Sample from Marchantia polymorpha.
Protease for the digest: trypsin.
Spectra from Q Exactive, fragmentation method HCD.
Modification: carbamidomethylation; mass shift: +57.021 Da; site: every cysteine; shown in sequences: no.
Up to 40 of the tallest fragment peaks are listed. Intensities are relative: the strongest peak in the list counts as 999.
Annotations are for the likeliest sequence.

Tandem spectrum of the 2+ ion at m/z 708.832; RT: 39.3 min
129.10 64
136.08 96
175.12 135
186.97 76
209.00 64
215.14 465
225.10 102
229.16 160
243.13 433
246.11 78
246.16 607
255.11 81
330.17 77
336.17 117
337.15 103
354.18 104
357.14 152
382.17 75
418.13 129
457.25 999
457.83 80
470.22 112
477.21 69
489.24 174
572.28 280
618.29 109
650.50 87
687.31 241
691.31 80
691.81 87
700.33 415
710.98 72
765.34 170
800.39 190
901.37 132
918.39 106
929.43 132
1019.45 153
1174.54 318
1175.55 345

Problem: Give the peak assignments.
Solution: y1 = 175.12, a2 = 215.14, b2 = 243.13, internal SGT = 246.11, b3 = 330.17, y4 = 457.25, b5-H2O = 470.22, y5 = 572.28, y6 = 687.31, precursor-NH3²⁺ = 700.33, y7 = 800.39, y8 = 929.43, y11 = 1174.54, y11+i = 1175.55

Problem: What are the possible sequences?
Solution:
* LESGTELDDPANR, 0.99

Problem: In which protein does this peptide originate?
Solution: peroxidase (AXG93_1847s1510, A0A176VIS0), residues 221 to 233.

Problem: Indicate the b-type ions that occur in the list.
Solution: b2 and b3.

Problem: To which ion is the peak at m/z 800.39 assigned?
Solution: You are looking at y7 at m/z 800.39, which corresponds to the last 7 residues (LDDPANR), charge 1+.